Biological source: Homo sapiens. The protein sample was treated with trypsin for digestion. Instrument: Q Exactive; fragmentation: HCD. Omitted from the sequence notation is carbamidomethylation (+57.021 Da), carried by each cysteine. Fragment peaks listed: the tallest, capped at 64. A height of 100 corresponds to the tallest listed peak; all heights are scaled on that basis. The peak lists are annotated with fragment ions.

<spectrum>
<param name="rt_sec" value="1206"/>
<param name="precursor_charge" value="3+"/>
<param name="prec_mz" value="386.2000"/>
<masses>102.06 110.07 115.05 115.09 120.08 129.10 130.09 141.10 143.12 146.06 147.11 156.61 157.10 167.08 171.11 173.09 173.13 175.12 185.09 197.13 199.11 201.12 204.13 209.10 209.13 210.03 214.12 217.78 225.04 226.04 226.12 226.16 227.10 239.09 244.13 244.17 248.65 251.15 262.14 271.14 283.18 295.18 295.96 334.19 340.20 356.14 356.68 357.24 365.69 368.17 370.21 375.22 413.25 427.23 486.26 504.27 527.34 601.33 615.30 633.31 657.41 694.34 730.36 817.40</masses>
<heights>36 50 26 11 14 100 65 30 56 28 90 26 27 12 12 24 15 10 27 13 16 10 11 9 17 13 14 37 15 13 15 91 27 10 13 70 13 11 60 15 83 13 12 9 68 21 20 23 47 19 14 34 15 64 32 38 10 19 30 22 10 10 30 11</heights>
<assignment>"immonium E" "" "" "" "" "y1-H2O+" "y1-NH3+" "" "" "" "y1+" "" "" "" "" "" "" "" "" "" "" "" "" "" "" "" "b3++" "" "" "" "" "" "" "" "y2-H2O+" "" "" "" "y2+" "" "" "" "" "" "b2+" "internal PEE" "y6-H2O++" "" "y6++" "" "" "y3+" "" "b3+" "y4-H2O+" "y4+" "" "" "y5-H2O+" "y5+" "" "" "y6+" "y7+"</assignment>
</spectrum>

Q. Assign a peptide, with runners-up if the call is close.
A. K[+114.0429]PSPEELDK
Posterior probability: 99%